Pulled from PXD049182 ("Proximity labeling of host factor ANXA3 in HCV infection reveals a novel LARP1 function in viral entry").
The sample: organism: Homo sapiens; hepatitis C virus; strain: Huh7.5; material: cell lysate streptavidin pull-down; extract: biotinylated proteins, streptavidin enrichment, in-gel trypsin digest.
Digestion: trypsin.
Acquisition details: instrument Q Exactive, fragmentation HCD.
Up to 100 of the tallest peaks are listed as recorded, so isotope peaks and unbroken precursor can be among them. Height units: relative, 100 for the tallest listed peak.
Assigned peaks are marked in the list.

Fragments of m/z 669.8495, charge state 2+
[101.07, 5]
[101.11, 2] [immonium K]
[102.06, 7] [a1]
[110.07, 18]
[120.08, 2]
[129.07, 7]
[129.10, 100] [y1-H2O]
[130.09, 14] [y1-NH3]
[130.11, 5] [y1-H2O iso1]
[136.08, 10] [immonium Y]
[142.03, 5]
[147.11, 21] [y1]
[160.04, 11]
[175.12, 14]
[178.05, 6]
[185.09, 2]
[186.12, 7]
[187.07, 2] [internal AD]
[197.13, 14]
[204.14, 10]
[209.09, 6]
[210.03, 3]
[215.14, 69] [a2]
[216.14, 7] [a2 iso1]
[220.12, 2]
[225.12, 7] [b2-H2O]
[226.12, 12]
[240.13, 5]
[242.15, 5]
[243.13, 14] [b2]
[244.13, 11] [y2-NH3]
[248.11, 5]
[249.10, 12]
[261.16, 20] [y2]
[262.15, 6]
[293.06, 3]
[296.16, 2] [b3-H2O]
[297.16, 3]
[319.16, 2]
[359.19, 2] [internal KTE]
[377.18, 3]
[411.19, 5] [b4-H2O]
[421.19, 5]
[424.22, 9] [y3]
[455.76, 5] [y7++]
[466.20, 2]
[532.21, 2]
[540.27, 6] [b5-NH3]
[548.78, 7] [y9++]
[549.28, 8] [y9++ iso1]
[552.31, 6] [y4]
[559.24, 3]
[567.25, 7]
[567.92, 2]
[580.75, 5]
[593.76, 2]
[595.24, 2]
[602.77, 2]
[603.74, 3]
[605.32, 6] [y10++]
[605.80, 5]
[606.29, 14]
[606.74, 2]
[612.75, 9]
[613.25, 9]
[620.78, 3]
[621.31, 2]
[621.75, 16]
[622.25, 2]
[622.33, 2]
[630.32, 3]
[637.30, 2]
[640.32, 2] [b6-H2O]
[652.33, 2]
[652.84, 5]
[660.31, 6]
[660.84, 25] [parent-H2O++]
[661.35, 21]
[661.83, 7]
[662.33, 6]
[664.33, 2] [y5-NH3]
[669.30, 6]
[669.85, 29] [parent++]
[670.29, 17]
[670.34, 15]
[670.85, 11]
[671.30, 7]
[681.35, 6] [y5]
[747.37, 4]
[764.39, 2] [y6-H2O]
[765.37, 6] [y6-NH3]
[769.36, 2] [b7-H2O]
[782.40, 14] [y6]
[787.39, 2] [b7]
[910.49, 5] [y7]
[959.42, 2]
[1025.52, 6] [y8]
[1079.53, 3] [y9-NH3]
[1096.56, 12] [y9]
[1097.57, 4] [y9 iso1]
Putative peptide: EIADKTEKYNK 99%
Formula: C58H95N15O21 | Precursor error: +1.3 ppm | Backbone bonds with an ion: 10 of 10 | Stretches of unproven order: none